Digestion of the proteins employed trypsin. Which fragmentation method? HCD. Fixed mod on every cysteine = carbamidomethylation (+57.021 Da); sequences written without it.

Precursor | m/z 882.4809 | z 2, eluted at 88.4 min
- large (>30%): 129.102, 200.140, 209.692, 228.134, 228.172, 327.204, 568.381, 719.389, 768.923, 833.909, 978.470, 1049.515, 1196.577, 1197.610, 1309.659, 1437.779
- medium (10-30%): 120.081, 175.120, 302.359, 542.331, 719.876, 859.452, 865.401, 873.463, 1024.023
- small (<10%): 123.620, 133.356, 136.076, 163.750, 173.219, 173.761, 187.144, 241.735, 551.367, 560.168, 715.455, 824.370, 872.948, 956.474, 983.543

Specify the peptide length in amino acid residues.
15 residues long.

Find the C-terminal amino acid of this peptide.
Residue: arginine (R).

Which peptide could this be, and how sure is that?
{"NIVKLFAIEEETTTR": "confident"}

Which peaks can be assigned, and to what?
120.081 is Imm-F, 175.120 is y1, 200.140 is a2, 228.134 is b2, 228.172 is int(VK), 327.204 is b3, 568.381 is b5, 715.455 is b6, 719.389 is y12++, 768.923 is y13++, 865.401 is y7, 873.463 is precursor-H2O++, 978.470 is y8, 1049.515 is y9, 1196.577 is y10, 1309.659 is y11, 1437.779 is y12

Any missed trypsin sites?
1: after K4.

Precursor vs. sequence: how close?
The calculated value is m/z 882.4805, and the resulting error is +0.4 ppm.

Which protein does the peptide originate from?
Serine/threonine-protein kinase TBK1 (TBK1, Q9UHD2), residues 66 to 80.